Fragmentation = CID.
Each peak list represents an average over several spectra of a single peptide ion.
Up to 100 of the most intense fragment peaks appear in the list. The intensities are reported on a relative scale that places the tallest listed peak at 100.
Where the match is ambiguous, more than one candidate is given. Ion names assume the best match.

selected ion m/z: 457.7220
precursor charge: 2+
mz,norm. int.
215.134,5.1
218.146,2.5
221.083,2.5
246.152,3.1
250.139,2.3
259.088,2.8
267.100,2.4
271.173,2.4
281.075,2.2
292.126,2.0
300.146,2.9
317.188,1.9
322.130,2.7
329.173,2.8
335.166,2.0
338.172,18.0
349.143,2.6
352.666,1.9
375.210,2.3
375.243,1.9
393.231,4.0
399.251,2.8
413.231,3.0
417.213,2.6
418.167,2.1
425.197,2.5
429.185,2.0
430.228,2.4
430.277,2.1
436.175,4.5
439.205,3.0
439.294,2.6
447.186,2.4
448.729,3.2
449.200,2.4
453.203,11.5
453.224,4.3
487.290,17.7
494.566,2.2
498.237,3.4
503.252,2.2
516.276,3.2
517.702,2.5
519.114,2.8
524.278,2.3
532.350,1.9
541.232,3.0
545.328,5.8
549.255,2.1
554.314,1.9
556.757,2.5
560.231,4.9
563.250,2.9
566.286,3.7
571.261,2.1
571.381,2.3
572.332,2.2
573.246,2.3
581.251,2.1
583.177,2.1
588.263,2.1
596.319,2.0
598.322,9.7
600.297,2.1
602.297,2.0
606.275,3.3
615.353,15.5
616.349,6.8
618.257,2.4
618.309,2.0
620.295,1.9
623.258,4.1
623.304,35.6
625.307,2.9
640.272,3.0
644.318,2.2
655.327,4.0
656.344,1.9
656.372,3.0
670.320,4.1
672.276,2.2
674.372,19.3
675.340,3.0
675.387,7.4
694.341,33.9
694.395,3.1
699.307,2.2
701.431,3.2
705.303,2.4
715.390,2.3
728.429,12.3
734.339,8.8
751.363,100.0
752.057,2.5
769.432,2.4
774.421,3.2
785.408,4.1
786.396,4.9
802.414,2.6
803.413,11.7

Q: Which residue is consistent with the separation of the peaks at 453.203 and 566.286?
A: The spacing of 113.083 matches leucine or isoleucine (L/I), whose residue mass is 113.084.

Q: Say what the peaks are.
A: y2 +YR 338.17, y3 +D 453.20, y4 +L 566.29, y5 +G 623.30, y6 +A 694.34, y7 +G 751.36, b3 +YGA 292.13, b4 +G 349.14, y3-NH3 436.18, y4-NH3 549.26, y5-NH3 606.28, y7-NH3 734.34, prec-NH3(2+) 449.20

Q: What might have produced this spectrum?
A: YGAGLDYR, confident

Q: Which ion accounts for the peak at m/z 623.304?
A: m/z 623.304 is due to y5, that is, the last 5 residues (GLDYR), charge 1+.